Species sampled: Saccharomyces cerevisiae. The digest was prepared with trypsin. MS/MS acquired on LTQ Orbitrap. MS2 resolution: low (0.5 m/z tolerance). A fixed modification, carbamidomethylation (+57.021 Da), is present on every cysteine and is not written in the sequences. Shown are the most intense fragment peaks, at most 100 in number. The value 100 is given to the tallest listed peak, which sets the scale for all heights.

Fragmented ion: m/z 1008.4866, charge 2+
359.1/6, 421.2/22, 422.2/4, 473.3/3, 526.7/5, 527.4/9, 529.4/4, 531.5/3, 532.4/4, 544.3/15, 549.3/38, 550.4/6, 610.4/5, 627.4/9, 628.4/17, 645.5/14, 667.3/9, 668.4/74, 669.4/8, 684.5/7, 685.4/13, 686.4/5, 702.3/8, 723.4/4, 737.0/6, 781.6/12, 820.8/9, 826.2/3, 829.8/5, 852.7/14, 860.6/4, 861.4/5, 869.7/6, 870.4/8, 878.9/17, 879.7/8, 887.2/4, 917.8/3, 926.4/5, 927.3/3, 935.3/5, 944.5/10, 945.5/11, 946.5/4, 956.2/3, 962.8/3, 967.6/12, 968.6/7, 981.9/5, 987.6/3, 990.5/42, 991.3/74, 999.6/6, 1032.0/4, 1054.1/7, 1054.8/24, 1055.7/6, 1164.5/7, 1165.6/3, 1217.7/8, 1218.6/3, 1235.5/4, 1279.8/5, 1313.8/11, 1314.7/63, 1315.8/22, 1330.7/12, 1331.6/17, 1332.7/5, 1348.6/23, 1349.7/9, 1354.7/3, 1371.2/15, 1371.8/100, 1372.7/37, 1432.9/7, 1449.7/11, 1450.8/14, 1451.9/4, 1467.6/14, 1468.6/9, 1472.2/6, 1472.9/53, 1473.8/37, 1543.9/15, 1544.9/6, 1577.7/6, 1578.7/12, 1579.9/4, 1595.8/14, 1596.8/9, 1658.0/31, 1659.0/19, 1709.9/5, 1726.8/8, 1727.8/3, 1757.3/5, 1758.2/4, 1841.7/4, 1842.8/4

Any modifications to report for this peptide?
Yes, it has a heavy SILAC label on R18.

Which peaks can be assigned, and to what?
668.4 y5, 852.7 y7 +AI, 967.6 y8 +D, 1054.8 y9 +S, 1217.7 y10 +Y, 1314.7 y11 +P, 1371.8 y12 +G, 1472.9 y13 +T, 737.0 y13(2+), 1543.9 y14 +A, 1658.0 y15 +N, 829.8 y15(2+), 878.9 y16(2+) +V, 473.3 b4, 544.3 b5 +A, 645.5 b6 +T, 702.3 b7 +G, 1164.5 b11, 1348.6 b13 +AI, 1354.7 y12-NH3, 820.8 y15-H2O(2+), 527.4 b5-NH3, 627.4 b6-H2O, 628.4 b6-NH3, 684.5 b7-H2O, 685.4 b7-NH3, 944.5 b9-H2O, 945.5 b9-NH3, 1330.7 b13-H2O, 781.6 y6 or b8-H2O, 999.6 prec-H2O(2+), 669.4 y5+i, 686.4 b7-NH3+i, 946.5 b9-NH3+i, 968.6 y8+i, 1055.7 y9+i, 1165.6 b11+i, 1315.8 y11+i, 1349.7 b13+i, 1372.7 y12+i, 1473.8 y13+i, 1544.9 y14+i, 1659.0 y15+i

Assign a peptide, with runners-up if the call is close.
CVVNATGPYSDAILQMDR[Label:13C(6)]
Posterior probability: 99%

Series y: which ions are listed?
y5, y7, y8, y9, y10, y11, y12, y13, y14, y15 and y16.

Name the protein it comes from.
Glycerol-3-phosphate dehydrogenase, mitochondrial (GUT2, P32191), residues 279 to 296.

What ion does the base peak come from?
m/z 1371.8 represents y12, namely the last 12 residues (GPYSDAILQMDR), charge 1+.